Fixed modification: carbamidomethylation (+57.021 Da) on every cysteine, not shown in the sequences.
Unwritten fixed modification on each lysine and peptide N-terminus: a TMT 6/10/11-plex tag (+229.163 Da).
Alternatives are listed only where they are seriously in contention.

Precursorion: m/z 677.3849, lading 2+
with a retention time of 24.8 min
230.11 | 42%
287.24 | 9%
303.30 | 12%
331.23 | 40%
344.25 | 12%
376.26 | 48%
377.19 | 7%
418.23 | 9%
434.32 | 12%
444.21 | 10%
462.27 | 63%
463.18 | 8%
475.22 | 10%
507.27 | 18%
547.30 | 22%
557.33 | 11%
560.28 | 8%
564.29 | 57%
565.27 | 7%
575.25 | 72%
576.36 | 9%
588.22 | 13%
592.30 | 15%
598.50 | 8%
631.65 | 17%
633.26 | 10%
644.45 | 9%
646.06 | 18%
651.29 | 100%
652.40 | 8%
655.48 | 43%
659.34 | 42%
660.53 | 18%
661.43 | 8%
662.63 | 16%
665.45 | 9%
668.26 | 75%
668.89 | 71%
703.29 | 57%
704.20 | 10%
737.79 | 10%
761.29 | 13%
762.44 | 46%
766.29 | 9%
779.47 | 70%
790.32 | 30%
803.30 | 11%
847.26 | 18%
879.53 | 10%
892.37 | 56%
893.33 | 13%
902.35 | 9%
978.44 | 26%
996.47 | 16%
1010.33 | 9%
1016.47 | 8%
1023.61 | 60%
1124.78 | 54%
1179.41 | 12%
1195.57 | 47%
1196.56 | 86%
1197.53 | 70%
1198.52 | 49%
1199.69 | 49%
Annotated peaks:
ion	m/z
a1+	303.30
b1+	331.23
y1+	376.26
y1+ isotope	377.19
a2+	434.32
b2-H2O+	444.21
b2+	462.27
b2+ isotope	463.18
y2+	507.27
a3+ or y3-NH3+	547.30
b3-H2O+	557.33
y3+	564.29
y3+ isotope	565.27
b3+	575.25
b3+ isotope	576.36
y4-H2O+	633.26
y4+	651.29
y4+ isotope	652.40
p-H2O++	668.26
b4+	703.29
b4+ isotope	704.20
y5-H2O+	761.29
y5+	779.47
b5+	790.32
b6+	847.26
y6+	892.37
y6+ isotope	893.33
b7+	978.44
y7+	1023.61
Proposed peptides:
  TMLQSGMK (confidence 99%)
Mods: only the fixed ones | Theoretical neutral mass: 1352.7562 Da | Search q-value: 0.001 | Source protein: Afadin (AFDN, P55196) | Protein positions: 481-488 | Organism: Homo sapiens | Observed mass: 1352.755 Da | Peptide ends: one end was not made by the enzyme

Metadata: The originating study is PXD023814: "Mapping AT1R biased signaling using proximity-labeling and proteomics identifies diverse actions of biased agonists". The sample originates from Homo sapiens. Conditions of this sample: material: cells (streptavidin-enriched proximity-labeled proteins); genotype: doxycycline-inducible AT1R-APEX overexpression; extract: biotin-streptavidin enrichment; method: TMT multiplexed labeling, Orbitrap. The protease used was trypsin. The peptide ions were fragmented by CID. Fragment tolerance: 0.5 m/z.